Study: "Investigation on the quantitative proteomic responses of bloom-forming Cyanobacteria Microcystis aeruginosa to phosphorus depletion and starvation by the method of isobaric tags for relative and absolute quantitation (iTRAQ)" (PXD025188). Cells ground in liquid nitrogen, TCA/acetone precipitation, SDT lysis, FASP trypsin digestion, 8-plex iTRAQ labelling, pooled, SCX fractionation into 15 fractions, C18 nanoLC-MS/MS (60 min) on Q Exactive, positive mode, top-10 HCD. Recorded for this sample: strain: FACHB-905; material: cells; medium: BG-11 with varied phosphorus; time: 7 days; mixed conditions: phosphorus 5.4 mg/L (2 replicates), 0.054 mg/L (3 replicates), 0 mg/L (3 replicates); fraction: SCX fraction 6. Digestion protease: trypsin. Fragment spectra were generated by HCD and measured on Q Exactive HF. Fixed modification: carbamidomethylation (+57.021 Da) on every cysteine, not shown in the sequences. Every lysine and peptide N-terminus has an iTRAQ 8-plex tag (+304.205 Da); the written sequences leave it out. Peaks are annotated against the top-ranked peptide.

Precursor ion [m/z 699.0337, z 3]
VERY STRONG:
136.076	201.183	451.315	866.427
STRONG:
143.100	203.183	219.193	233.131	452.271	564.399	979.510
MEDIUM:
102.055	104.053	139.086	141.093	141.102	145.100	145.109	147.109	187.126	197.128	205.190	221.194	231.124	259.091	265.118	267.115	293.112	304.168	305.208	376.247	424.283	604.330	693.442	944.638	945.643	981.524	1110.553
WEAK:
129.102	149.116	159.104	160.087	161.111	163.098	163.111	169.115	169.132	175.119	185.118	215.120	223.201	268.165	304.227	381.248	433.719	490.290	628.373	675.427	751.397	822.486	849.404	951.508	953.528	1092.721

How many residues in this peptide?
Residue count: 12.

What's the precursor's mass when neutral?
The value is 2094.079 Da, the product of (m/z − 1.00728) and 3.

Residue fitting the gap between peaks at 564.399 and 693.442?
gap=129.043; residue=glutamine (Q) with deamidation; residue mass=129.043

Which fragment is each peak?
y1 +K = 451.315, y2 +I = 564.399, y3 +Q(deam) = 693.442, y4 +E = 822.486, b1 +A = 376.247, b2 +N = 490.290, b3 +N = 604.330, b4 +F = 751.397, b5 +D = 866.427, b6 +L = 979.510, b7 +M = 1110.553, y3-H2O = 675.427, b5-NH3 = 849.404, Imm-E = 102.055, Imm-M = 104.053, Imm-Y = 136.076

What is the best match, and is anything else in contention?
ANNFDLMYEQ(deam)IK - 99%